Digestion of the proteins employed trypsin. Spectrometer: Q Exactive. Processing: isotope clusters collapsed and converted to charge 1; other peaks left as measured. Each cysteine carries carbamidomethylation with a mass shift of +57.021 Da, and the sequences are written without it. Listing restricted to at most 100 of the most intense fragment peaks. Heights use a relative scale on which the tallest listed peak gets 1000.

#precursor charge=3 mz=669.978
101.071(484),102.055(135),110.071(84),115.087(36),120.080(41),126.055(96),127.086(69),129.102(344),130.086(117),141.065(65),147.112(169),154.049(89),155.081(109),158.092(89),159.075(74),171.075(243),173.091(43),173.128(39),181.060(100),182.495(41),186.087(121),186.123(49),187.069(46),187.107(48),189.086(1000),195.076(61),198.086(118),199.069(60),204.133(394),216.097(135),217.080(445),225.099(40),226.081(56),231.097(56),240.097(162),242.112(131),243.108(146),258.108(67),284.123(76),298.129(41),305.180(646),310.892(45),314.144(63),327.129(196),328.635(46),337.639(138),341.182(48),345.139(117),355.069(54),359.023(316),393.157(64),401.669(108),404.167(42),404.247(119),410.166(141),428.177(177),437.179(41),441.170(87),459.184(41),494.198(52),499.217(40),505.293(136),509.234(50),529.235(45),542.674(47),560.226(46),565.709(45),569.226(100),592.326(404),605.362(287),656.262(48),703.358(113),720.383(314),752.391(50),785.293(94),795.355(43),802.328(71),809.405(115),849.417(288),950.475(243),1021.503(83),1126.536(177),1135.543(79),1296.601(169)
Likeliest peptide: SEQNTNQANATEQSTVTGK [near certain, 99%]
Intensity explained: 67% | Bond coverage: 16 of 18 | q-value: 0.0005 | Neutral mass: 2006.912 Da
Peak identities: {"189.09": "a2", "305.18": "y3", "101.07": "immonium Q", "217.08": "b2", "592.33": "y6", "204.13": "y2", "129.10": "y1-H2O", "720.38": "y7", "849.42": "y8", "950.48": "y9", "327.13": "b3-H2O", "147.11": "y1", "240.10": "internal EQ-H2O", "243.11": "internal QN", "505.29": "y5", "102.06": "immonium E", "216.10": "internal NT", "186.09": "internal AN", "404.25": "y4", "198.09": "internal NT-H2O", "345.14": "b3", "130.09": "y1-NH3", "703.36": "y7-NH3", "155.08": "internal AT-H2O", "785.29": "b7-NH3", "158.09": "internal AN-CO", "441.17": "b4-H2O", "1021.50": "y10", "1135.54": "y11", "159.08": "internal TG", "802.33": "b7", "258.11": "internal EQ", "141.07": "internal TG-H2O", "314.14": "internal NQA", "199.07": "b2-H2O", "231.10": "internal TE", "186.12": "y2-H2O", "656.26": "b6-H2O", "187.11": "y2-NH3", "560.23": "b5", "173.09": "internal AT", "459.18": "b4"}